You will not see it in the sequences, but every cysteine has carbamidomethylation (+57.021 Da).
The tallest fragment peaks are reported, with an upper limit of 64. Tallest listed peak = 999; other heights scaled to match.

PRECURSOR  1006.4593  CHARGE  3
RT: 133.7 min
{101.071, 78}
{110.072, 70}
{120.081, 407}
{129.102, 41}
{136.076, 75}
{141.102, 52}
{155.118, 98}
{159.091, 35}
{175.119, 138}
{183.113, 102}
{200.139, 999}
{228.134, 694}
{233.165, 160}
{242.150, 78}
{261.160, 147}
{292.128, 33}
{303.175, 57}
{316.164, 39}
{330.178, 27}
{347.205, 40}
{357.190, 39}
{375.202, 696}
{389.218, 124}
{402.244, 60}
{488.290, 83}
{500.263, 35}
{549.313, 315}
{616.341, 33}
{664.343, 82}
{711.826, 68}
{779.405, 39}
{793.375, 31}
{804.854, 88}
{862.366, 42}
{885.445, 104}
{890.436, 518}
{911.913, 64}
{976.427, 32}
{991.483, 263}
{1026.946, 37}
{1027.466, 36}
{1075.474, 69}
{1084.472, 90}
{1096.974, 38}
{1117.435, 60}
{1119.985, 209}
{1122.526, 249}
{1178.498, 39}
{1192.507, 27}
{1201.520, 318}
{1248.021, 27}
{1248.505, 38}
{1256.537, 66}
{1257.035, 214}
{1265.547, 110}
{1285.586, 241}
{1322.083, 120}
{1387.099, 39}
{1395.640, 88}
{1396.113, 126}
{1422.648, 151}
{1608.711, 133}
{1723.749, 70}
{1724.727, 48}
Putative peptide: NIFLQYAS[+27.9949]TEVDGEHYMTPEDFVQR (0.80); NIFLQYAST[+27.9949]EVDGEHYMTPEDFVQR (0.05)
Localization is not certain.
Neutral mass: 3016.356 Da
Peak labels for the first candidate:
- immonium Q, 101.071
- immonium H, 110.072
- immonium F, 120.081
- immonium Y, 136.076
- y1, 175.119
- a2, 200.139
- b2, 228.134
- internal IF-CO, 233.165
- internal LQ, 242.150
- internal IF, 261.160
- internal QY, 292.128
- y2, 303.175
- a3, 347.205
- b3-H2O, 357.190
- b3, 375.202
- internal FLQ, 389.218
- y3, 402.244
- b4, 488.290
- y4, 549.313
- b5, 616.341
- y5, 664.343
- y11 2+, 711.826
- b6, 779.405
- y6, 793.375
- y13 2+, 804.854
- y14 2+, 862.366
- y7, 890.436
- y15 2+, 911.913
- y16 2+, 976.427
- y8, 991.483
- y17 2+, 1026.946
- y18-H2O 2+, 1075.474
- y18 2+, 1084.472
- y19 2+, 1119.985
- y9, 1122.526
- y20-H2O 2+, 1192.507
- y20 2+, 1201.520
- y21-H2O 2+, 1256.537
- y21-NH3 2+, 1257.035
- y21 2+, 1265.547
- y10, 1285.586
- y22 2+, 1322.083
- y23-NH3 2+, 1387.099
- y23 2+, 1395.640
- y11, 1422.648
- y13, 1608.711
- y14, 1723.749

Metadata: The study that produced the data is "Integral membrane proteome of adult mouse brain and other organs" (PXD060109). Sample: Mus musculus. Sample details: genotype: wild type; material: heart; extract: integral membrane fraction (carbonate-extracted); time: adult. Enzyme used for proteolysis: trypsin.